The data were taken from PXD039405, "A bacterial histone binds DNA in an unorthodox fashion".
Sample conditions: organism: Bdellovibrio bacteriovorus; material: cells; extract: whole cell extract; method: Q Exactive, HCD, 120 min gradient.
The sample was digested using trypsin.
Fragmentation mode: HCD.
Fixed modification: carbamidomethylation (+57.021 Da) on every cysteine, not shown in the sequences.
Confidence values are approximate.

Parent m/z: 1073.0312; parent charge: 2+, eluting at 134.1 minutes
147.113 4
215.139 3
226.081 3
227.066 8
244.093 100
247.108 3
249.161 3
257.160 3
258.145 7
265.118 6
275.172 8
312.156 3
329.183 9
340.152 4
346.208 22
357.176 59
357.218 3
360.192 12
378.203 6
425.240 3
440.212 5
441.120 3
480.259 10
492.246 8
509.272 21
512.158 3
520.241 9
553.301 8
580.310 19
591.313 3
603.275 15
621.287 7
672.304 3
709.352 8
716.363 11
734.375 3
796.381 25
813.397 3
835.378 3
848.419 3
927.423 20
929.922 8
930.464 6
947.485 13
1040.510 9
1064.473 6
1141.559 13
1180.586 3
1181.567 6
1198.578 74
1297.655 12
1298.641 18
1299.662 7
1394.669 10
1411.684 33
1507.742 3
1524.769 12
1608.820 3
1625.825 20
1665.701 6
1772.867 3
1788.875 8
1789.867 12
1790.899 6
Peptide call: DQLYTLNVGTLMSEAYAQK (confidence 99%)
Molecular formula: C94H149N23O32S | Calculated mass: 2144.0460 Da | Bond coverage: 17 of 18 | Taxon: Bdellovibrio bacteriovorus | Observed mass: 2144.048 Da | Order not shown by the fragments: D1-Q2
Peak identities:
ion	m/z
y1	147.113
int(TL)	215.139
b2-H2O	226.081
b2-NH3	227.066
b2	244.093
int(YT-H2O)	247.108
y2-H2O	257.160
y2-NH3	258.145
int(YT)	265.118
y2	275.172
a3	329.183
b3-NH3	340.152
y3	346.208
b3	357.176
int(LYT-H2O)	360.192
int(LYT)	378.203
y4-NH3	492.246
y4	509.272
b4	520.241
y5	580.310
b5-H2O	603.275
b5	621.287
y6	709.352
b6-H2O	716.363
b6	734.375
y7	796.381
b7	848.419
y8	927.423
b8-NH3	930.464
b8	947.485
y9	1040.510
y10	1141.559
y11	1198.578
y12	1297.655
y13-NH3	1394.669
y13	1411.684
y14-NH3	1507.742
y14	1524.769
y15	1625.825
y16	1788.875
y16 iso1	1789.867